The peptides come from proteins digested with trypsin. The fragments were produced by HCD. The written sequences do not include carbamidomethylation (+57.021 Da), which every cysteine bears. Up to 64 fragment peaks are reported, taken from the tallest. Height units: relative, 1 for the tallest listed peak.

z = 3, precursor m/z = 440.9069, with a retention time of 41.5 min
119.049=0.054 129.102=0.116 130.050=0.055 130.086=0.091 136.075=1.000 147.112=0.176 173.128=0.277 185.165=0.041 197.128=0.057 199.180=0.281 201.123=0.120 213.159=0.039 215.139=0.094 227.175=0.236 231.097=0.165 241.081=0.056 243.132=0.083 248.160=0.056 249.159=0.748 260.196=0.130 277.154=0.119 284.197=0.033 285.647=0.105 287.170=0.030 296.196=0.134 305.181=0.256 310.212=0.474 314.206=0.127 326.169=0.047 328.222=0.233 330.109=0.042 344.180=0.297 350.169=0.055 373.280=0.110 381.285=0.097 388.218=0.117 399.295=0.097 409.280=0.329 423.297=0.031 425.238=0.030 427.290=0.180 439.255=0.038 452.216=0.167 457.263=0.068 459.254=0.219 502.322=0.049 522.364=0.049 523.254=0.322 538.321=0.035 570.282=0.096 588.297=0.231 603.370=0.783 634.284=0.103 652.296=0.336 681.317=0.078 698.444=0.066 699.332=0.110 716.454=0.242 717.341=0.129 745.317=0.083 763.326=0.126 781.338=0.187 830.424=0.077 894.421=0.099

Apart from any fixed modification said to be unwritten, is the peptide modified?
Yes, namely oxidation on M9.

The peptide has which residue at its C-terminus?
Lysine [K].

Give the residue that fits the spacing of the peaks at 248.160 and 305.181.
The difference is 57.021, which corresponds to glycine (G), residue mass 57.021.

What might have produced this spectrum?
1) ILTVLEEAM(+15.99)GTK (very strong)

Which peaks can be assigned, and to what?
y1 (147.112); y2 (248.160); y3 (305.181); y4 (452.216); y5 (523.254); y6 (652.296); y7 (781.338); y8 (894.421); b2 (227.175); b3 (328.222); b4 (427.290); y1-H2O (129.102); y1-NH3 (130.086); y3-H2O (287.170); y4-CH4SO (388.218); y5-CH4SO (459.254); y6-CH4SO (588.297); y6-H2O (634.284); y7-CH4SO (717.341); y7-H2O (763.326); y8-CH4SO (830.424); b3-H2O (310.212); b4-H2O (409.280); b5-H2O (522.364); a2 (199.180); a4 (399.295); int LTV-H2O (296.196); int LTV (314.206)

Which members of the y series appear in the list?
y1, y2, y3, y4, y5, y6, y7 and y8.